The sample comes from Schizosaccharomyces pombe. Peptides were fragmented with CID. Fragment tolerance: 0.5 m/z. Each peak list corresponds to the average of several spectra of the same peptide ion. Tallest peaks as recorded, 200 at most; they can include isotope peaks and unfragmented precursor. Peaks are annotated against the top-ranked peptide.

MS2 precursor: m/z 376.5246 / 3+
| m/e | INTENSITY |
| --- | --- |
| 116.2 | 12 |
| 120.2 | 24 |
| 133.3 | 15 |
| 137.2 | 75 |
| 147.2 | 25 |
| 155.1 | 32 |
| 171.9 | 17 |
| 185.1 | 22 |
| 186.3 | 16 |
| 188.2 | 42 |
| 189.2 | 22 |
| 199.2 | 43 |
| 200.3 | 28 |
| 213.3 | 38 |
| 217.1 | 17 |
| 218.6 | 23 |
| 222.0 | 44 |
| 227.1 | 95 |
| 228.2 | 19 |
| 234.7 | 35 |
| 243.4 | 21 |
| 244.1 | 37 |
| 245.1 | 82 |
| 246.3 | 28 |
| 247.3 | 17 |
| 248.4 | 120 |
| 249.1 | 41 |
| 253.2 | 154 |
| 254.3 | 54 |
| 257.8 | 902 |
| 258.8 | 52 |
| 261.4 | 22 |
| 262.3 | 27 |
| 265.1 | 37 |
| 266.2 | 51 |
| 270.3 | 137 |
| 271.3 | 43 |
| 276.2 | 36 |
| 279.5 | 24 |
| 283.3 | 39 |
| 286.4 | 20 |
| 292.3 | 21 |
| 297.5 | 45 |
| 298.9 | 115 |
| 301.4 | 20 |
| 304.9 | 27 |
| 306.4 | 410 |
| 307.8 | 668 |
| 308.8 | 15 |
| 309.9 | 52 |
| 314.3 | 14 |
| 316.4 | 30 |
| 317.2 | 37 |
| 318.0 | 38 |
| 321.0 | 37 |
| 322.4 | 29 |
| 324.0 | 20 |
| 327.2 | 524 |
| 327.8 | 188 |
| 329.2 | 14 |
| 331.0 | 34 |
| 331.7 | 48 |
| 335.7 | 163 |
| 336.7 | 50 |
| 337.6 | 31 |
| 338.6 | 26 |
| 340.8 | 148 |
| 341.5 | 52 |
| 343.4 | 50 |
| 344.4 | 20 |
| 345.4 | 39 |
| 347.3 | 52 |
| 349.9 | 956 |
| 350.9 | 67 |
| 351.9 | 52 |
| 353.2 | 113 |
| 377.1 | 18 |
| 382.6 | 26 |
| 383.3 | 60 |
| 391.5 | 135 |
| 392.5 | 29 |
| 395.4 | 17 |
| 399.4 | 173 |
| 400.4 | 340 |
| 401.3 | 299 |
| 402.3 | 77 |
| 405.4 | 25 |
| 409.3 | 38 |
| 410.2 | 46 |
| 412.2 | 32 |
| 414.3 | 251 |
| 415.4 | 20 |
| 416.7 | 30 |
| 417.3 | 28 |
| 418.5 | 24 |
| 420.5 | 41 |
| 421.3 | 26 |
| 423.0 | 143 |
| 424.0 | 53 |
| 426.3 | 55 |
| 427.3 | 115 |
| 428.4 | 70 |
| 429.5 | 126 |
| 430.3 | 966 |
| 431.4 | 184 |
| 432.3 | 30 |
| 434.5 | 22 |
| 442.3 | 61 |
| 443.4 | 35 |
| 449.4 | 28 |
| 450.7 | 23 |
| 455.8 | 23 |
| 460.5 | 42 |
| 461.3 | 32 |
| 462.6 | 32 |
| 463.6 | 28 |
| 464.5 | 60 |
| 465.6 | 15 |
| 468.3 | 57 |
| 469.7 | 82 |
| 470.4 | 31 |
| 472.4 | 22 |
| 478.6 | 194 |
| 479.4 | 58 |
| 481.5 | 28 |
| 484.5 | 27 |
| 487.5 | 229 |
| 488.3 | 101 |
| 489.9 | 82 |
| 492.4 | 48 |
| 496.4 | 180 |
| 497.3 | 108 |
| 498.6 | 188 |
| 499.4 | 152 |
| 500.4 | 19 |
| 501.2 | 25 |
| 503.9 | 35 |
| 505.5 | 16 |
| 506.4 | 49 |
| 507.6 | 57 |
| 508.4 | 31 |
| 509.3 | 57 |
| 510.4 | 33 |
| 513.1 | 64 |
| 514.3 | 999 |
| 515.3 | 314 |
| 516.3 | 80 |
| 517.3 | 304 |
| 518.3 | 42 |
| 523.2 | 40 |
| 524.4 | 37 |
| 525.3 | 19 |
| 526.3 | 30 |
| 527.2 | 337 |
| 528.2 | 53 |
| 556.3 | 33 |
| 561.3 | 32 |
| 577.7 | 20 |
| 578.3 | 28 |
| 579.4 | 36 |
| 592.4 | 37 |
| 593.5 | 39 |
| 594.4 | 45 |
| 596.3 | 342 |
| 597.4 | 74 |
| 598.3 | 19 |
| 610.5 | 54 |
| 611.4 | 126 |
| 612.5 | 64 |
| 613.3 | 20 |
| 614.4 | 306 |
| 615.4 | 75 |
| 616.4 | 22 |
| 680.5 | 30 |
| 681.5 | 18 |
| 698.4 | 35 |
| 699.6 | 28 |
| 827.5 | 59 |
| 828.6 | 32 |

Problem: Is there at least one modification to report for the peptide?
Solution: No modification to report.

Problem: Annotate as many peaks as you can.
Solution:
147.2  y1
257.8  b4^2+
276.2  y2
298.9  y6-H2O^2+
307.8  y6^2+
340.8  b6-H2O^2+
349.9  b6^2+
400.4  b3
430.3  y4
431.4  y4 iso1
496.4  b4-H2O
514.3  b4
515.3  b4 iso1
527.2  y5
528.2  y5 iso1
614.4  y6
615.4  y6 iso1
698.4  b6

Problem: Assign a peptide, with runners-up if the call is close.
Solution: GWRNSPPGEK
Chance of being right: 0.90
Alternatives: n/a